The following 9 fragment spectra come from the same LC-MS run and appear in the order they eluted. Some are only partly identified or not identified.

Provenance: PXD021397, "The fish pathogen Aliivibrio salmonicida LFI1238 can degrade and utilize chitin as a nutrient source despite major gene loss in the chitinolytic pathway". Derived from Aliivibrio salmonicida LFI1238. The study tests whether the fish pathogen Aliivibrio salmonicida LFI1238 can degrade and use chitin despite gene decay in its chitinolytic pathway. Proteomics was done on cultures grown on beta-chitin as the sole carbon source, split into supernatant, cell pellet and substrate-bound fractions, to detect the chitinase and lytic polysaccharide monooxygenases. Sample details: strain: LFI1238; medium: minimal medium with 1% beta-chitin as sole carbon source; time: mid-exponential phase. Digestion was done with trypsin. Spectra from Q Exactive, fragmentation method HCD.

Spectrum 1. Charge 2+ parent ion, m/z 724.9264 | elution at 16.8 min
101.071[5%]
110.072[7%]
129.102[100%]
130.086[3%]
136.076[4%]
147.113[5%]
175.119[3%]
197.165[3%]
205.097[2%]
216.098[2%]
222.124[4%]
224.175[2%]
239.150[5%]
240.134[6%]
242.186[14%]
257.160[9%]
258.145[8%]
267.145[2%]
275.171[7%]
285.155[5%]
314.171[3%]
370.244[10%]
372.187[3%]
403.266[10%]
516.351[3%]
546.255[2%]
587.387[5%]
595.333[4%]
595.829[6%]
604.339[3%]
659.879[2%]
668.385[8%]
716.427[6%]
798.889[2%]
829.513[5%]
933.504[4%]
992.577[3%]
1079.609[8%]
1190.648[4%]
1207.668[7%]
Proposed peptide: IKQSYLEAIKQK (prob. 99%)
Ions assigned: immonium Q at 101.071, y1-H2O+ at 129.102, y1-NH3+ at 130.086, immonium Y at 136.076, y1+ at 147.113, internal QS at 216.098, b2-H2O+ at 224.175, b2+ at 242.186, y2-H2O+ at 257.160, y2-NH3+ at 258.145, y2+ at 275.171, internal LEA at 314.171, b3+ at 370.244, y3+ at 403.266, y4+ at 516.351, y5+ at 587.387, y10-H2O++ at 595.333, y10-NH3++ at 595.829, y10++ at 604.339, y11++ at 668.385, y6+ at 716.427, y7+ at 829.513, b8+ at 933.504, y8+ at 992.577, y9+ at 1079.609, y10-NH3+ at 1190.648, y10+ at 1207.668

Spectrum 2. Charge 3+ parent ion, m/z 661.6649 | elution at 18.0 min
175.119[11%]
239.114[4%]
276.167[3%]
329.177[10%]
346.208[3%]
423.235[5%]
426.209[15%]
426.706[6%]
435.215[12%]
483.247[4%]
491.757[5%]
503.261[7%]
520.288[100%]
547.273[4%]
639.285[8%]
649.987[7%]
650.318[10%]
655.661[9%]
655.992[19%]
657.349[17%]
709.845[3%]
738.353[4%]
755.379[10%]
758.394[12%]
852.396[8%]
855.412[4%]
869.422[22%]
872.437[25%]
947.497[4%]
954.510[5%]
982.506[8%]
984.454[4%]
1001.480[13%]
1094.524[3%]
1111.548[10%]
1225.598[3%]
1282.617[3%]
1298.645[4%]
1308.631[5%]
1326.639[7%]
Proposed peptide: QANRGEVNLENTHPFTR (prob. 99%)
Ions assigned: y1+ at 175.119, internal TH at 239.114, y2+ at 276.167, y5++ at 329.177, y3+ at 423.235, b8-H2O++ at 426.209, b8-NH3++ at 426.706, b8++ at 435.215, b9-NH3++ at 483.247, b9++ at 491.757, y4-NH3+ at 503.261, y4+ at 520.288, b10-H2O++ at 547.273, b6-NH3+ at 639.285, p-H2O+++ at 655.661, p-NH3+++ at 655.992, y5+ at 657.349, b7-NH3+ at 738.353, b7+ at 755.379, y6+ at 758.394, b8-NH3+ at 852.396, y7-NH3+ at 855.412, b8+ at 869.422, y7+ at 872.437, a9+ at 954.510, b9+ at 982.506, y8-NH3+ at 984.454, y8+ at 1001.480, b10-NH3+ at 1094.524, b10+ at 1111.548, b11+ at 1225.598, a12+ at 1298.645, b12-H2O+ at 1308.631, b12+ at 1326.639

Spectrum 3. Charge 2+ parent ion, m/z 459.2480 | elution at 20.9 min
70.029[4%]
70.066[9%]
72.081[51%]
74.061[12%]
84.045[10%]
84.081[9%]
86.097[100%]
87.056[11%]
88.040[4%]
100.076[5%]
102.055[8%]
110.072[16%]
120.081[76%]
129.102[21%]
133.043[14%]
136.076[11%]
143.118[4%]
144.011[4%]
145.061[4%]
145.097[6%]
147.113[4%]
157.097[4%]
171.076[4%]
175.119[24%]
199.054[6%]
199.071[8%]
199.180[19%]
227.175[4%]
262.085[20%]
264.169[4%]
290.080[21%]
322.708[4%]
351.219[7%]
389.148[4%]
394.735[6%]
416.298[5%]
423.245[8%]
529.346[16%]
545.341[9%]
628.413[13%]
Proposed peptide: C[+57.0215]EVAAVLR (prob. 90%)
Ions assigned: immonium V at 72.081, immonium E-H2O at 84.045, immonium L/I at 86.097, immonium E at 102.055, a1+ at 133.043, y1+ at 175.119, a2+ at 262.085, b2+ at 290.080, b3+ at 389.148, y5+ at 529.346, y6+ at 628.413

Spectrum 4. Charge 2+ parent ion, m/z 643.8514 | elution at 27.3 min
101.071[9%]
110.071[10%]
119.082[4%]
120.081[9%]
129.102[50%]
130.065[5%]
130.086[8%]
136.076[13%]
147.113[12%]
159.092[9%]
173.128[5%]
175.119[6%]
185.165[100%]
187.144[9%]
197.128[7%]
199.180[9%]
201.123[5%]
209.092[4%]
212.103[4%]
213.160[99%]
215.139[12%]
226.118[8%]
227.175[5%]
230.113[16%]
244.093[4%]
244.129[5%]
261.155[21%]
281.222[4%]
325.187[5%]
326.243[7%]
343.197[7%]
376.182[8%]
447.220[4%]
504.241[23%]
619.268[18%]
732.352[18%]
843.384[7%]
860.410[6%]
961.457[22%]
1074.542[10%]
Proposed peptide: VLITQLDGADNK (prob. 99%)
Ions assigned: immonium Q at 101.071, y1-H2O+ at 129.102, y1-NH3+ at 130.086, y1+ at 147.113, a2+ at 185.165, internal IT-CO at 187.144, internal IT-H2O at 197.128, internal LI-CO at 199.180, internal TQ-H2O at 212.103, b2+ at 213.160, internal IT at 215.139, internal LI at 227.175, internal TQ at 230.113, internal DGA at 244.093, y2-NH3+ at 244.129, y2+ at 261.155, internal ITQ-H2O at 325.187, b3+ at 326.243, internal ITQ at 343.197, y3+ at 376.182, y4+ at 447.220, y5+ at 504.241, y6+ at 619.268, y7+ at 732.352, y8-NH3+ at 843.384, y8+ at 860.410, y9+ at 961.457, y10+ at 1074.542

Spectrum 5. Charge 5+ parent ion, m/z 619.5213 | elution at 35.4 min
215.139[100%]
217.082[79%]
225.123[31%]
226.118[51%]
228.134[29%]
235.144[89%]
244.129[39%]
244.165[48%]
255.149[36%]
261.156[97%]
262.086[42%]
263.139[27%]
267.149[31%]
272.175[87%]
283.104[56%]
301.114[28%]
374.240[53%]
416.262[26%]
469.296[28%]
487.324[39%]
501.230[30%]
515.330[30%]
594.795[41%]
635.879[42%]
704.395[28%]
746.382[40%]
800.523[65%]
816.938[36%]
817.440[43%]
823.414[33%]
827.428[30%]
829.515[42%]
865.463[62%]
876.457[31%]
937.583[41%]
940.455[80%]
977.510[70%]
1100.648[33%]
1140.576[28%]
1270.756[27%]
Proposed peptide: ISEGNLSQDFHHSSNAVGIYHSLIILNK (prob. 90%)
Ions assigned: internal AVG at 228.134, y2-NH3+ at 244.129, y4++ at 244.165, y2+ at 261.156, internal EGN-H2O at 283.104, internal EGN at 301.114, y3+ at 374.240, y8++ at 469.296, y4+ at 487.324, b5+ at 501.230, y11++ at 635.879, y7+ at 800.523, y22+++ at 827.428, y8+ at 937.583, y9+ at 1100.648, y11+ at 1270.756

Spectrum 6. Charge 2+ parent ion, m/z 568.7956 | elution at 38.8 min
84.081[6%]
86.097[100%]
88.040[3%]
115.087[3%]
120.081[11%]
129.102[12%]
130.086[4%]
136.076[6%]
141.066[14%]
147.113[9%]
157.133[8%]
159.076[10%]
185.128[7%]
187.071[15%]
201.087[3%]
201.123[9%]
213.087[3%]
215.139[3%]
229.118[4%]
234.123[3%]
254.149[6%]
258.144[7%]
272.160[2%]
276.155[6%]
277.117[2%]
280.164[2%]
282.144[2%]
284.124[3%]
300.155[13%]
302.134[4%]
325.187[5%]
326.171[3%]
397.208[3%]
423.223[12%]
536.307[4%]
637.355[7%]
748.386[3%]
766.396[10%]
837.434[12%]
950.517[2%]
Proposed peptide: ADLAETLFEK (prob. 99%)
Ions assigned: immonium K-NH3 at 84.081, immonium L/I at 86.097, immonium D at 88.040, immonium F at 120.081, y1-H2O+ at 129.102, y1-NH3+ at 130.086, y1+ at 147.113, internal LA-CO at 157.133, a2+ at 159.076, internal LA at 185.128, b2+ at 187.071, internal AE at 201.087, internal DL-CO at 201.123, internal TL at 215.139, internal DL at 229.118, y2-H2O+ at 258.144, a3+ at 272.160, y2+ at 276.155, internal FE at 277.117, b3-H2O+ at 282.144, internal AET-H2O at 284.124, b3+ at 300.155, internal AET at 302.134, y3+ at 423.223, y4+ at 536.307, y5+ at 637.355, y6-H2O+ at 748.386, y6+ at 766.396, y7+ at 837.434, y8+ at 950.517

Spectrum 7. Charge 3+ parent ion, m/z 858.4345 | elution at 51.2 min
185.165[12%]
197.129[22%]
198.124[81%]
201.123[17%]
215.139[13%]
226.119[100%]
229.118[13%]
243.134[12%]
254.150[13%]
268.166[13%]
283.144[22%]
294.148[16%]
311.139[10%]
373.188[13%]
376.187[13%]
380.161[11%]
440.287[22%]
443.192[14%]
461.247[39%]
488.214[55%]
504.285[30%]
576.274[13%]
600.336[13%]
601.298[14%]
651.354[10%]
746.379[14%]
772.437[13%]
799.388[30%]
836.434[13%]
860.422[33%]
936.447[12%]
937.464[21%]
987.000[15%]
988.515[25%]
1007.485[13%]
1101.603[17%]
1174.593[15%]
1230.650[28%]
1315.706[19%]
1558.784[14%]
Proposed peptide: YFSLAESLGGVESLIAHPGTMTHR (prob. 60%)
Ions assigned: a2+ at 283.144, b2+ at 311.139, b3-H2O+ at 380.161, y7+ at 799.388, y8+ at 936.447, y9+ at 1007.485

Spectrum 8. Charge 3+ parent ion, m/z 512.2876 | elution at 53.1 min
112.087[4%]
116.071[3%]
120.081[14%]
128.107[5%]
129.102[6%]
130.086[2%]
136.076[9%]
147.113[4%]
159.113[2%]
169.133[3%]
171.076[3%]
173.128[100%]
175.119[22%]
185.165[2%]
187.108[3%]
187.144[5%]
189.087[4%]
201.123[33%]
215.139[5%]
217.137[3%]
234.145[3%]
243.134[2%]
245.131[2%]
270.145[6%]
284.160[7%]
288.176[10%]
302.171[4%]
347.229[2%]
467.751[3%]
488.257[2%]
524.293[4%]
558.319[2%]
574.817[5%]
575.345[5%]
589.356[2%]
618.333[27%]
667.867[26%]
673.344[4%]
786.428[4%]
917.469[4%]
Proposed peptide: SLVSTLMLDMLRR (prob. 99%)
Ions assigned: immonium R-NH3 at 112.087, internal VS-CO at 159.113, internal ST-H2O at 171.076, a2+ at 173.128, y1+ at 175.119, internal VS at 187.108, internal TL-CO at 187.144, internal ST at 189.087, b2+ at 201.123, internal TL at 215.139, internal LM-CO at 217.137, internal LM at 245.131, internal STL-H2O at 284.160, y4++ at 288.176, internal STL at 302.171, y7++ at 467.751, y8++ at 524.293, y4-NH3+ at 558.319, y9++ at 574.817, y4+ at 575.345, y10++ at 618.333, y11++ at 667.867, y5-NH3+ at 673.344, y6-NH3+ at 786.428, y7-NH3+ at 917.469

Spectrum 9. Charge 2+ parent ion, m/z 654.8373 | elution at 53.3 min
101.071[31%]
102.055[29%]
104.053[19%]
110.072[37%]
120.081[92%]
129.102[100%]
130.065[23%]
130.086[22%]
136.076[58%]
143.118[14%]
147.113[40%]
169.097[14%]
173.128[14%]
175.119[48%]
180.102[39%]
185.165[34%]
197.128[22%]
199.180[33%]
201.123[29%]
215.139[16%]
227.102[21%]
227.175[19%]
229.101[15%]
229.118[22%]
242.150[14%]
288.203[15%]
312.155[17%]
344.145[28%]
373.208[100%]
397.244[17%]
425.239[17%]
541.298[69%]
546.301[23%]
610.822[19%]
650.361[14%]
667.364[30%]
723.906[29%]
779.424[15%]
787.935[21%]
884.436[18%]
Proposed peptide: [-17.0265]-QSLLDDIPAPEK (prob. 90%)
Ions assigned: immonium Q at 101.071, immonium E at 102.055, y1-H2O+ at 129.102, y1-NH3+ at 130.086, y1+ at 147.113, b3+ at 312.155, internal LDD at 344.145, y3+ at 373.208, a4+ at 397.244, b4+ at 425.239, y5+ at 541.298, y8+ at 884.436